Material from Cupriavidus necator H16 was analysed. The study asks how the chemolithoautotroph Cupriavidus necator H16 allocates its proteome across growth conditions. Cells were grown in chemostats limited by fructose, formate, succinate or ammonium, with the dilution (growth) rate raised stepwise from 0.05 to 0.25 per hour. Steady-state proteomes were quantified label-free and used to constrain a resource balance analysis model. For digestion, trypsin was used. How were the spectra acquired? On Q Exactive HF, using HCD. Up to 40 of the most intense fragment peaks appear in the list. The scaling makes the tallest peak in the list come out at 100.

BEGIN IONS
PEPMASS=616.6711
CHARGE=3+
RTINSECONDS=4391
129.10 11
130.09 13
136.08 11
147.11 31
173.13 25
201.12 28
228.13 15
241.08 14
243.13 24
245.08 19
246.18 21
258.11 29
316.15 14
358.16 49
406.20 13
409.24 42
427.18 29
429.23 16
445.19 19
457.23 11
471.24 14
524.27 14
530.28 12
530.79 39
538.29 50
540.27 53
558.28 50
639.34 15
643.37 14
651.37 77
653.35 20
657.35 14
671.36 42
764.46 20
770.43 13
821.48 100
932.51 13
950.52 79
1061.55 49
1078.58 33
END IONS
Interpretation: LSLDELVQEGLLEYVK
Chance of being right: 0.99
PTMs: none
Monoisotopic mass: 1846.9928 Da
Bond coverage: 13 of 15
Precursor neutral mass: 1846.991 Da
Identified fragments:
147.11 y1+
246.18 y2+
409.24 y3+
538.29 y4+
651.37 y5+
764.46 y6+
821.48 y7+
950.52 y8+
1078.58 y9+
201.12 b2+
429.23 b4+
558.28 b5+
671.36 b6+
770.43 b7+
129.10 y1-H2O+
130.09 y1-NH3+
932.51 y8-H2O+
1061.55 y9-NH3+
530.79 y9-H2O++
540.27 b5-H2O+
653.35 b6-H2O+
173.13 a2+
530.28 a5+
643.37 a6+
228.13 int VQ
243.13 int EL
245.08 int DE
258.11 int QE
316.15 int SLD
358.16 int LDE
406.20 int LEY
445.19 int SLDE
457.23 int DELV
471.24 int LDEL
136.08 imm. Y